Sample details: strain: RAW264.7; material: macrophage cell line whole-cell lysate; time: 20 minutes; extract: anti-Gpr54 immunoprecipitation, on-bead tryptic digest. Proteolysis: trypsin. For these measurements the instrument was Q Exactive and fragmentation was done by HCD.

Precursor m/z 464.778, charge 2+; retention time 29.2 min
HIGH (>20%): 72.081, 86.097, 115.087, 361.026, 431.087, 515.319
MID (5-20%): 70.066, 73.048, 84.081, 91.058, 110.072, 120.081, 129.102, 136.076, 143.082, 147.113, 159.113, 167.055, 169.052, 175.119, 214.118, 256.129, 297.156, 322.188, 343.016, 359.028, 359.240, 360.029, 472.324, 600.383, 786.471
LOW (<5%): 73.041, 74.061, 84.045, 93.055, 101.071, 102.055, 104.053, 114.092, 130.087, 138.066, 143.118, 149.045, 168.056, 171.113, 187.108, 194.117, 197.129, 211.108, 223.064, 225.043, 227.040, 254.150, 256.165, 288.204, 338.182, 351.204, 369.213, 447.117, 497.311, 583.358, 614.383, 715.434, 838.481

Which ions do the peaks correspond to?
147.113 [y1 +K]; 515.319 [y5]; 614.383 [y6 +V]; 715.434 [y7 +T]; 786.471 [y8 +A]; 143.082 [b1 +[+43.0058]-V]; 214.118 [b2 +A]; 129.102 [y1-H2O]; 130.087 [y1-NH3]; 497.311 [y5-H2O]; 297.156 [b3-H2O]; 115.087 [a1]; 254.150 [int VPG]; 256.129 [int PGT]; 369.213 [int ATVP]; 70.066 [P immonium]; 72.081 [V immonium]; 74.061 [T immonium]; 84.081 [K-NH3 immonium]; 86.097 [L/I immonium]

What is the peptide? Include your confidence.
[+43.0058]-VATVPGTLK
ID confidence: highly likely, 90%
Lower-ranked matches: none found

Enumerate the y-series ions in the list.
y1, y5, y6, y7 and y8.